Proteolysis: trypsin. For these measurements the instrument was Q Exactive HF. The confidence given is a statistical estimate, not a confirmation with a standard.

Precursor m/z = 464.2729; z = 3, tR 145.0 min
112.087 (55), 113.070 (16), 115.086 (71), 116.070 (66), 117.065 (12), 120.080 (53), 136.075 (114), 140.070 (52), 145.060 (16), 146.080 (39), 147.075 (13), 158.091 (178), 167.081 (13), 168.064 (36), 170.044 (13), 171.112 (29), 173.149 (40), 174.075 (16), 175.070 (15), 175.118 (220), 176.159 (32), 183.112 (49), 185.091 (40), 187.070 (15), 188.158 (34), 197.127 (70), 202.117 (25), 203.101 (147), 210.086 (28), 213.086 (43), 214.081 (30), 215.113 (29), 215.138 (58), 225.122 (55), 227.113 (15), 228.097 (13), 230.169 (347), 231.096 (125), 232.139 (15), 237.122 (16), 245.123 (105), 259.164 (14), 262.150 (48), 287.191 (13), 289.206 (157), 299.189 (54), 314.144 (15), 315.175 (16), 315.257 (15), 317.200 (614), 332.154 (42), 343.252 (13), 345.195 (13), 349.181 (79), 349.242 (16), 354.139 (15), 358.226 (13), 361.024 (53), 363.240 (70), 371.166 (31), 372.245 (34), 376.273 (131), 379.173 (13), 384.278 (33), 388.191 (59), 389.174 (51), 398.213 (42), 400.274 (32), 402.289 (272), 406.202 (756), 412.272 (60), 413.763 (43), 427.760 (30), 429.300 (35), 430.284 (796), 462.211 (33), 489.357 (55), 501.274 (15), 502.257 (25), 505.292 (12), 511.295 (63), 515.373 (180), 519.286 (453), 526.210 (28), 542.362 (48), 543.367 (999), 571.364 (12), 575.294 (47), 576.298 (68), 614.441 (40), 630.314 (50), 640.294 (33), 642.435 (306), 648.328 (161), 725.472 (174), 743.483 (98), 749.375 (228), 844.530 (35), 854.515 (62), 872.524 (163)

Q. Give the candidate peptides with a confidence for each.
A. (tmt)-SLLVTELGSSR
Assignment confidence: 99%
Other possibilities: nothing close

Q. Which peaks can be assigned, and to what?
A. immonium R-NH3 (112.087), int(GS-CO) (117.065), int(GS) (145.060), int(SS-CO) (147.075), y1-NH3 (158.091), int(LG) (171.112), int(SS) (175.070), y1 (175.118), int(TE-CO) (203.101), int(TE-H2O) (213.086), tag ion (230.169), int(TE) (231.096), y2-NH3 (245.123), y2 (262.150), a1 (289.206), b1 (317.200), y3-NH3 (332.154), y3 (349.181), y4-H2O (388.191), y4-NH3 (389.174), a2 (402.289), y4 (406.202), b2-H2O (412.272), b2 (430.284), y5-H2O (501.274), y5-NH3 (502.257), a3 (515.373), y5 (519.286), b3 (543.367), a4 (614.441), y6-H2O (630.314), b4 (642.435), y6 (648.328), b5-H2O (725.472), b5 (743.483), y7 (749.375), a6 (844.530), b6-H2O (854.515), b6 (872.524)

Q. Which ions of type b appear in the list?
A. b1, b2, b3, b4, b5 and b6.